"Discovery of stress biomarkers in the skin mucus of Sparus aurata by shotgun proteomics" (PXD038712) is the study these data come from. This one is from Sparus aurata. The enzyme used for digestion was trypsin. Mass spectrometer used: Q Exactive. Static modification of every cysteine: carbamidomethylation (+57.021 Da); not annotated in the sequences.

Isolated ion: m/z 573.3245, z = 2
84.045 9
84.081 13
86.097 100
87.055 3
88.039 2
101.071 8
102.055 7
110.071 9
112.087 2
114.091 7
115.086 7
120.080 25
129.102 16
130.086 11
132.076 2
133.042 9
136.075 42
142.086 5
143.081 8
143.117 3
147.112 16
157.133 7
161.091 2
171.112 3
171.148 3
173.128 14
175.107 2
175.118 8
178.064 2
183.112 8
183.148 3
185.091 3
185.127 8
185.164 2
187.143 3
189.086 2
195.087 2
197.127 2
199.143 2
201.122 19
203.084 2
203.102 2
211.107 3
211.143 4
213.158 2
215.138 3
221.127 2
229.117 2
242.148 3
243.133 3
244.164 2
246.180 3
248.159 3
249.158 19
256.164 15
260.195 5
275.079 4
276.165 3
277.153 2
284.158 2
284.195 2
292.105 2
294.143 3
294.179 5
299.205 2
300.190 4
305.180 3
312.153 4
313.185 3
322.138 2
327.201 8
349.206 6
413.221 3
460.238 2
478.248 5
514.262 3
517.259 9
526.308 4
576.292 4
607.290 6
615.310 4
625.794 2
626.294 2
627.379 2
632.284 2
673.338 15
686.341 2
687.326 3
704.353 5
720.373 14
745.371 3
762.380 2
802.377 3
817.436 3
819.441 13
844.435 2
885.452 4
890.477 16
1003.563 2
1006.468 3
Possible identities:
1. AAIAVLEETTK (confidence 99%)
Formula: C50H88N12O18
Calculated monoisotopic mass: 1144.6340 Da
Share of listed intensity explained: 42%
Bond coverage: 9 of 10
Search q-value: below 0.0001
Protein match: E3 SUMO-protein ligase RanBP2 (RANBP2, A0A671X3V7)
Position in protein: 2348-2358
Neutral mass: 1144.634 Da
Stretches of unproven order: none
Fragment ions: 147.11 -> y1, 248.16 -> y2, 349.21 -> y3, 478.25 -> y4, 607.29 -> y5, 720.37 -> y6, 819.44 -> y7, 890.48 -> y8, 1003.56 -> y9, 143.08 -> b2, 256.16 -> b3, 327.20 -> b4, 129.10 -> y1-H2O, 130.09 -> y1-NH3, 460.24 -> y4-H2O, 115.09 -> a2, 299.21 -> a4, 284.20 -> internal IAV, 84.05 -> imm. E-H2O, 84.08 -> imm. K-NH3, 86.10 -> imm. L/I, 102.06 -> imm. E
Probably co-isolated: YIGGCCGFEPYHTR, charge 3, m/z 572.91; its peaks: 175.12 -> y1, 276.17 -> y2, 277.15 -> b2, 413.22 -> y3, 673.34 -> y5, 802.38 -> y6, 1006.47 -> y8